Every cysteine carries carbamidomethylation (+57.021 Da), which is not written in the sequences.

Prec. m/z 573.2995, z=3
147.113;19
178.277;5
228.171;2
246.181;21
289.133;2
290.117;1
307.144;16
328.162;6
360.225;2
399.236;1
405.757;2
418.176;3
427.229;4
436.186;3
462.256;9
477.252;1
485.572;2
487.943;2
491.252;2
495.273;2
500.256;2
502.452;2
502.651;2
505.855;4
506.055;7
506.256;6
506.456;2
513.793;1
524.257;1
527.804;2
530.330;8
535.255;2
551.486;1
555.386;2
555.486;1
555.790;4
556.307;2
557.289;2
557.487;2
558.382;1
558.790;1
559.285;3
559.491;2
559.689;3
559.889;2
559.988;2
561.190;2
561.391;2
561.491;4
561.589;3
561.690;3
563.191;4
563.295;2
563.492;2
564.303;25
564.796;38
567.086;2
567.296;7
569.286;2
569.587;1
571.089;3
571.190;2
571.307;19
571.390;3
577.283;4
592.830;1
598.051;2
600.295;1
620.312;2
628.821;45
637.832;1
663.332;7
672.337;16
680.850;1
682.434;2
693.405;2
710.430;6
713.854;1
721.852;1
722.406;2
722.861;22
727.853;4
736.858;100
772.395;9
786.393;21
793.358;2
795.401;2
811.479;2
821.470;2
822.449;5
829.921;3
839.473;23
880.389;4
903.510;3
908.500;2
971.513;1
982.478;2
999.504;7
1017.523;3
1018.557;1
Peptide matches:
1) RARQINVSTDDSEVK [very high, 99%]
Molecular formula: C69H120N24O27
Precursor error: +0.7 ppm
Explained intensity: 49%
Cleavages seen: 8 of 14
Observed mass: 1716.877 Da
Order taken from the database: R1-V7
Fragment assignments: 147.113 = y1 | 228.171 = y2-H2O | 246.181 = y2 | 462.256 = y4 | 495.273 = b4-NH3 | 513.793 = b9²⁺ | 567.296 = prec-H2O³⁺ | 571.307 = b10²⁺ | 577.283 = y5 | 620.312 = b11-NH3²⁺ | 628.821 = b11²⁺ | 663.332 = b12-H2O²⁺ | 672.337 = b12²⁺ | 722.406 = b6-NH3 | 727.853 = b13-H2O²⁺ | 736.858 = b13²⁺ | 772.395 = y14-H2O²⁺ | 786.393 = b14²⁺ | 793.358 = y7 | 821.470 = b7-NH3 | 880.389 = y8 | 908.500 = b8-NH3

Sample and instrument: Organisms in this study: Homo sapiens and Mus musculus. Digestion of the proteins employed trypsin. Acquired on Orbitrap Fusion Lumos with HCD.